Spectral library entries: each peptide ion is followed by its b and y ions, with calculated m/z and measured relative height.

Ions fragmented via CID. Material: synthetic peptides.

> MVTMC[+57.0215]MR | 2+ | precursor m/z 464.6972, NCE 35
175.119 / 3 (y1+), 231.116 / 21 (b2+), 299.119 / 1 (y4++), 306.159 / 5 (y2+)
332.164 / 5 (b3+), 349.643 / 3 (y5++), 399.177 / 2 (y6++), 466.190 / 1 (y3+)
597.231 / 11 (y4+), 623.235 / 4 (b5+), 698.278 / 100 (y5+), 754.275 / 2 (b6+)
797.347 / 7 (y6+)

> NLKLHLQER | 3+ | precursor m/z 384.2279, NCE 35
152.584 / 1 (y2++), 175.119 / 11 (y1+), 178.618 / 1 (b3++), 216.614 / 2 (y3++)
228.134 / 13 (b2+), 235.160 / 1 (b4++), 303.690 / 14 (b5++), 304.162 / 27 (y2+)
356.229 / 9 (b3+), 360.232 / 8 (b6++), 398.227 / 97 (y6++), 424.261 / 4 (b7++)
432.220 / 62 (y3+), 462.275 / 11 (y7++), 469.313 / 3 (b4+), 488.782 / 15 (b8++)
518.817 / 100 (y8++), 545.304 / 59 (y4+), 606.372 / 24 (b5+), 682.363 / 16 (y5+)
719.456 / 1 (b6+), 795.447 / 7 (y6+), 847.515 / 1 (b7+), 923.542 / 1 (y7+)

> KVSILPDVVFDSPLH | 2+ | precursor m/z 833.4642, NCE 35
269.161 / 2 (y2+), 315.203 / 1 (b3+), 366.214 / 5 (y3+), 377.229 / 1 (b7++)
428.287 / 4 (b4+), 453.246 / 13 (y4+), 457.243 / 1 (y8++), 476.297 / 1 (b9++)
541.371 / 22 (b5+), 563.282 / 3 (y10++), 568.273 / 4 (y5+), 607.345 / 1 (b11++)
619.824 / 2 (y11++), 638.424 / 2 (b6+), 650.861 / 2 (b12++), 676.366 / 1 (y12++)
699.387 / 1 (b13++), 715.341 / 13 (y6+), 753.451 / 6 (b7+), 769.417 / 2 (y14++)
814.409 / 12 (y7+), 852.519 / 6 (b8+), 913.478 / 8 (y8+), 951.587 / 11 (b9+)
1028.505 / 3 (y9+), 1098.656 / 4 (b10+), 1125.557 / 100 (y10+), 1213.683 / 19 (b11+)
1238.642 / 19 (y11+), 1300.715 / 6 (b12+), 1351.726 / 3 (y12+), 1397.767 / 1 (b13+)
1438.758 / 13 (y13+), 1510.852 / 15 (b14+), 1537.826 / 3 (y14+)

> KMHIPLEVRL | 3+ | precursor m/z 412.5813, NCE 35
132.102 / 1 (y1+), 194.139 / 1 (y3++), 199.104 / 1 (b3++), 255.646 / 3 (b4++)
258.661 / 1 (y4++), 260.143 / 1 (b2+), 288.203 / 1 (y2+), 304.173 / 4 (b5++)
315.203 / 1 (y5++), 360.715 / 13 (b6++), 363.729 / 100 (y6++), 387.271 / 8 (y3+)
397.202 / 11 (b3+), 420.271 / 3 (y7++), 425.236 / 3 (b7++), 474.770 / 1 (b8++)
488.801 / 1 (y8++), 510.286 / 26 (b4+), 516.314 / 20 (y4+), 552.821 / 1 (b9++)
554.321 / 3 (y9++), 607.338 / 1 (b5+), 629.398 / 6 (y5+), 720.423 / 1 (b6+)
726.451 / 13 (y6+), 839.535 / 1 (y7+)

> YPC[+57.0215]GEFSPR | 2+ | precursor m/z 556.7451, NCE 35
175.119 / 1 (y1+), 261.123 / 4 (b2+), 272.172 / 6 (y2+), 318.161 / 1 (y5++)
346.672 / 1 (y6++), 359.204 / 8 (y3+), 421.154 / 12 (b3+), 426.687 / 24 (y7++)
475.213 / 100 (y8++), 478.175 / 2 (b4+), 506.272 / 16 (y4+), 607.218 / 5 (b5+)
635.315 / 5 (y5+), 692.336 / 28 (y6+), 754.286 / 2 (b6+), 841.319 / 2 (b7+)
852.367 / 34 (y7+), 938.371 / 1 (b8+), 949.420 / 4 (y8+)

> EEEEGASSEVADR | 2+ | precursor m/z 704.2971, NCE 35
259.092 / 13 (b2+), 290.146 / 12 (y2+), 361.183 / 43 (y3+), 382.183 / 1 (y7++)
388.135 / 5 (b3+), 446.212 / 1 (y9++), 460.251 / 59 (y4+), 510.733 / 7 (y10++)
517.178 / 6 (b4+), 574.199 / 3 (b5+), 575.255 / 19 (y11++), 589.294 / 29 (y5+)
639.776 / 3 (y12++), 645.236 / 22 (b6+), 676.326 / 62 (y6+), 732.268 / 12 (b7+)
763.358 / 100 (y7+), 819.300 / 4 (b8+), 834.395 / 25 (y8+), 891.417 / 62 (y9+)
948.343 / 15 (b9+), 1020.459 / 23 (y10+), 1047.411 / 14 (b10+), 1118.448 / 6 (b11+)
1149.502 / 15 (y11+), 1233.475 / 4 (b12+)